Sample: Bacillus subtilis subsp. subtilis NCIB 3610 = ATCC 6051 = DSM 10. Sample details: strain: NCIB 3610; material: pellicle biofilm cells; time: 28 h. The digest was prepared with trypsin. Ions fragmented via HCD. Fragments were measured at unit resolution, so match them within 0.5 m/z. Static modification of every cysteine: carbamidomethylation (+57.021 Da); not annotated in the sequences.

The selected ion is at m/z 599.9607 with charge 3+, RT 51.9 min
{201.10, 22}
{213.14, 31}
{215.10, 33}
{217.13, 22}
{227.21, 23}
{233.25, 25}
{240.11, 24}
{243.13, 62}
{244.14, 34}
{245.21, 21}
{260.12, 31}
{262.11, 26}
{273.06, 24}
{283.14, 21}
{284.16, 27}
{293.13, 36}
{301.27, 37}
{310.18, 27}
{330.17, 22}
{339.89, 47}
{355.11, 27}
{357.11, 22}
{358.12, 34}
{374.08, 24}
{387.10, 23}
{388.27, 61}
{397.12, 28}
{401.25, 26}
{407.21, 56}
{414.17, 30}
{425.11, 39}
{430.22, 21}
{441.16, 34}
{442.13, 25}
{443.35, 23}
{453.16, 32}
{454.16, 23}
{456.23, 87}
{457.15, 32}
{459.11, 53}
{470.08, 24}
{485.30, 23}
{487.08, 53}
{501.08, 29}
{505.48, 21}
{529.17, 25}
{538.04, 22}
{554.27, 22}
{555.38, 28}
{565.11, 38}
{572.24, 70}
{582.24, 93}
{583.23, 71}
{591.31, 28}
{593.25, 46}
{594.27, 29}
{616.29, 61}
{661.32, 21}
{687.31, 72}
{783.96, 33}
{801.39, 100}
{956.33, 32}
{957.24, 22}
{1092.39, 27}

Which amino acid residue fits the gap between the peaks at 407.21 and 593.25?
Gap of 186.04 observed, consistent with residue mass 186.08 for tryptophan (W).

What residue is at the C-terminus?
It is lysine (K).

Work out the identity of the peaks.
260.12 -> y(2), 456.23 -> y(4), 616.29 -> y(5), 687.31 -> y(6), 801.39 -> y(7), 401.25 -> y(7)++, 1092.39 -> y(10), 293.13 -> b(2), 407.21 -> b(3), 593.25 -> b(4), 457.15 -> y(4) M+1

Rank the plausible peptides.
{"YENWISGFNACPVLK": "99%"}